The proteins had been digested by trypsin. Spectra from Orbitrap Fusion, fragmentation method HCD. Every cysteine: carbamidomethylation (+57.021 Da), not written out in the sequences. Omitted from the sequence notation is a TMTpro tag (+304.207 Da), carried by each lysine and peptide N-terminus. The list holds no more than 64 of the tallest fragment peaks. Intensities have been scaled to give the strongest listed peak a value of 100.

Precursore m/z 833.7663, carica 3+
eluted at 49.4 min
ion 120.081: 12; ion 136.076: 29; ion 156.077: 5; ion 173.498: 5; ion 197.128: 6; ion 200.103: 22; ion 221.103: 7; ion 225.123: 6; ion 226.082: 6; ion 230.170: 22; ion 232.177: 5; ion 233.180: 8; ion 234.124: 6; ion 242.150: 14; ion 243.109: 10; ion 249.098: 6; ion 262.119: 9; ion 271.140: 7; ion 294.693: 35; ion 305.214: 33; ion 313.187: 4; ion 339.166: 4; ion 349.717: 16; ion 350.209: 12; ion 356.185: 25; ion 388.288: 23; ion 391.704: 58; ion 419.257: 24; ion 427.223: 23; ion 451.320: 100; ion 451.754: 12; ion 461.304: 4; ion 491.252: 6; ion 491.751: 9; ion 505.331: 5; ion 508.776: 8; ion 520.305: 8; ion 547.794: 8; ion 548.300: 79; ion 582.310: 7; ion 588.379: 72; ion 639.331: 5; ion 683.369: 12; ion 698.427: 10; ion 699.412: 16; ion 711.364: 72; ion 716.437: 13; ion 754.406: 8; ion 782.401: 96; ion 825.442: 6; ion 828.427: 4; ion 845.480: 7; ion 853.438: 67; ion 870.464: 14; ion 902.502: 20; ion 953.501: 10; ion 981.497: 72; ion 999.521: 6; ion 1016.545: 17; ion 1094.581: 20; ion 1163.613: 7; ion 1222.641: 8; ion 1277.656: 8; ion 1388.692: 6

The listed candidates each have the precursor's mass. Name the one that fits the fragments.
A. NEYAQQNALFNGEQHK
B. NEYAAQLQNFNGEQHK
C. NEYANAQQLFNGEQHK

B - NEYAAQLQNFNGEQHK. The b and y ion matches total 15 for A, 21 for B and 15 for C.

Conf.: 99%
Interpreted peaks: 451.320 y1 | 588.379 y2 | 294.693 y2^2 | 716.437 y3 | 845.480 y4 | 902.502 y5 | 451.754 y5^2 | 1016.545 y6 | 508.776 y6^2 | 1163.613 y7 | 582.310 y7^2 | 1277.656 y8 | 639.331 y8^2 | 419.257 b1 | 548.300 b2 | 711.364 b3 | 782.401 b4 | 853.438 b5 | 981.497 b6 | 1094.581 b7 | 1222.641 b8 | 698.427 y3-H2O | 699.412 y3-NH3 | 350.209 y3-NH3^2 | 999.521 y6-NH3 | 1388.692 y9-NH3 | 520.305 a2 | 683.369 a3 | 754.406 a4 | 825.442 a5 | 953.501 a6 | 200.103 int(AQ) | 234.124 int(NF-CO) | 242.150 int(QL) | 243.109 int(QN) | 262.119 int(NF) | 271.140 int(AAQ) | 313.187 int(AQL) | 120.081 F immonium | 136.076 Y immonium | 305.214 intact tag